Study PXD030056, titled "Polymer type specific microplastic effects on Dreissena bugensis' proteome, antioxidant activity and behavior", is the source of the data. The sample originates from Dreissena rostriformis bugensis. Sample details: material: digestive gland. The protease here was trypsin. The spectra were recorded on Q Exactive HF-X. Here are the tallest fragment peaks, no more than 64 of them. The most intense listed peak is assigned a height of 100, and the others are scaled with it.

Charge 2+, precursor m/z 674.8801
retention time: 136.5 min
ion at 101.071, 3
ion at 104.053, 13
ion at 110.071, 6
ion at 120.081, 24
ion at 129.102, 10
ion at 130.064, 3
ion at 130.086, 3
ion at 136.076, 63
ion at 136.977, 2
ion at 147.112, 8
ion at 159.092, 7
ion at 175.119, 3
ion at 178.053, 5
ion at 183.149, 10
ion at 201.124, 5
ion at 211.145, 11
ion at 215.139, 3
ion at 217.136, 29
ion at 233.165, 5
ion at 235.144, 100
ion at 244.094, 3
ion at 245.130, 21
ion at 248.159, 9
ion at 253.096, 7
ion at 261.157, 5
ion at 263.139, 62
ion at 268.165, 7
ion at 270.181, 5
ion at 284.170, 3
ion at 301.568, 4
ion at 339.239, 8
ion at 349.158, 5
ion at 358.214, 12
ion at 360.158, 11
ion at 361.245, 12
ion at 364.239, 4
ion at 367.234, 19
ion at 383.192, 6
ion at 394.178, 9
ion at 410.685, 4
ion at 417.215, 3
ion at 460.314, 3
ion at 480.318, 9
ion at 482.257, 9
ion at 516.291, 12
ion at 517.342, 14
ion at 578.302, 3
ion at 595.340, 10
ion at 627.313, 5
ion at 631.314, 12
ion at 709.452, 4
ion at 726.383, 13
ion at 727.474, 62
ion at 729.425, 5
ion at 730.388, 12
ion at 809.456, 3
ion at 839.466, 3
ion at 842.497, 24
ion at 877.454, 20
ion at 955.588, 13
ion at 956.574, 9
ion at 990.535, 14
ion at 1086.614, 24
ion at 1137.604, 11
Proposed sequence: YVMLDPLGVITK (confidence 99%)
Elemental formula: C63H105N13O17S; Calculated monoisotopic mass: 1347.7472 Da; Precursor mass error: -1.2 ppm; Share of listed intensity explained: 65%; Cleavages seen: 9 of 11; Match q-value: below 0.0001; From protein: WASH1 WAHD domain-containing protein (DPMN_005639, A0A9D4MV23); Protein positions: 180-191; Measured neutral mass: 1347.746 Da
Ions assigned: imm(M) 104.05; y1-18 129.10; y1-17 130.09; imm(Y) 136.08; y1 147.11; int PL-28 183.15; int PL 211.15; int IT 215.14; a2 235.14; b2-18 245.13; y2 248.16; b2 263.14; int PLG 268.17; int LGV 270.18; int MLD 360.16; y3 361.25; y7^2 364.24; int PLGV 367.23; int DPLG 383.19; b3 394.18; y4 460.31; int PLGVI 480.32; y5 517.34; y7-18 709.45; y7 727.47; y8 842.50; y9 955.59; y10 1086.61